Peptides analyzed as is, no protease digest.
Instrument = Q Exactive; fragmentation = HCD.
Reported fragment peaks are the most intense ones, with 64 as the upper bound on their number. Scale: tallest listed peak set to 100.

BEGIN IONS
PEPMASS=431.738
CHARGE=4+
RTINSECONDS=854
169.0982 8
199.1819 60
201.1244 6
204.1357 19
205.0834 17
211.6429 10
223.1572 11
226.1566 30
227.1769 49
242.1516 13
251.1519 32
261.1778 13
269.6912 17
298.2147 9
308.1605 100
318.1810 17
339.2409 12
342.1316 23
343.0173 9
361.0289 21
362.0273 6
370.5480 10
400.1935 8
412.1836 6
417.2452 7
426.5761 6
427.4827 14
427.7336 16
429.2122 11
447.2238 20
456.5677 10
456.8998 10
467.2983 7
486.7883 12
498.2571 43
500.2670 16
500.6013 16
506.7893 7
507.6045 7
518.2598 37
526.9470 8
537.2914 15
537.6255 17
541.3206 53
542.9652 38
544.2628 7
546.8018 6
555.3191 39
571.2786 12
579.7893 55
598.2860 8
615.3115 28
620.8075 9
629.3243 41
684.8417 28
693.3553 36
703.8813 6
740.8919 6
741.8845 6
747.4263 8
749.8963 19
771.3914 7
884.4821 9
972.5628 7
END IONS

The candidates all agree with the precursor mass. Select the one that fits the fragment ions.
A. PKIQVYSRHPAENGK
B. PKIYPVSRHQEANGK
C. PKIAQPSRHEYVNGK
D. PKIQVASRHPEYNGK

A
Tally of matched b and y ions: 23 for A, 11 for B, 11 for C and 14 for D.

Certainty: high
Peak annotations:
169.0982: internal PA
204.1357: y2
226.1566: b2
242.1516: internal IQ
308.1605: y6++
318.1810: y3
339.2409: b3
370.5480: b9+++
412.1836: internal PAEN
426.5761: b11+++
427.4827: precursor-NH3++++
427.7336: precursor-NH3++++ 13C
429.2122: y4-H2O
447.2238: y4
467.2983: b4
486.7883: b8++
498.2571: y9++
500.2670: y13+++
500.6013: y13+++ 13C
507.6045: b13+++
518.2598: y5
542.9652: y14+++
544.2628: internal YSRH
546.8018: b9-NH3++
555.3191: b9++
571.2786: y10-NH3++
579.7893: y10++
598.2860: y6-NH3
615.3115: y6
620.8075: y11-NH3++
629.3243: y11++
684.8417: y12-NH3++
693.3553: y12++
703.8813: b12++
740.8919: y13-H2O++
749.8963: y13++
972.5628: b8